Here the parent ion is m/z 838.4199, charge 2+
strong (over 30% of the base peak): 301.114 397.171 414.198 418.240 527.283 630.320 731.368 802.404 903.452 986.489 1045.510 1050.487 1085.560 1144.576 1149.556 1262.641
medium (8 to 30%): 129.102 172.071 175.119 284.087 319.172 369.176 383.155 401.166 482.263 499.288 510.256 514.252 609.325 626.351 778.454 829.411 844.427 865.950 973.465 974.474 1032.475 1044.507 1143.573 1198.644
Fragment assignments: 175.119 = y(1) +R; 319.172 = y(3) +GS; 418.240 = y(4) +V; 630.320 = y(6) +PD; 731.368 = y(7) +T; 802.404 = y(8) +A; 903.452 = y(9) +T; 1050.487 = y(10) +M[Oxidation]; 1149.556 = y(11) +V; 1262.641 = y(12) +L; 172.071 = b(2) +GN; 301.114 = b(3) +E; 414.198 = b(4) +L; 527.283 = b(5) +L; 626.351 = b(6) +V; 1143.573 = b(11); 986.489 = y(10)-64; 1032.475 = y(10)-18; 1085.560 = y(11)-64; 1198.644 = y(12)-64; 284.087 = b(3)-17; 397.171 = b(4)-17; 510.256 = b(5)-17; 609.325 = b(6)-17; 499.288 = a(5); 829.411 = prec-18^2; 369.176 = int PDVG
Possible sequences:
1. GNELLVM[Oxidation]TATPDVGSR (0.98)
Modifications: oxidation on M7; Chemical formula: C69H118N20O26S; Share of listed intensity explained: 79%; Bonds covered: 13 of 15; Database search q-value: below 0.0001; Stretches of unproven order: G1-N2, G14-S15

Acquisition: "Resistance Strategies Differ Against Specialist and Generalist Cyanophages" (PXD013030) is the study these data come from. Protease used: trypsin. Instrument: Q Exactive (fragmentation by HCD).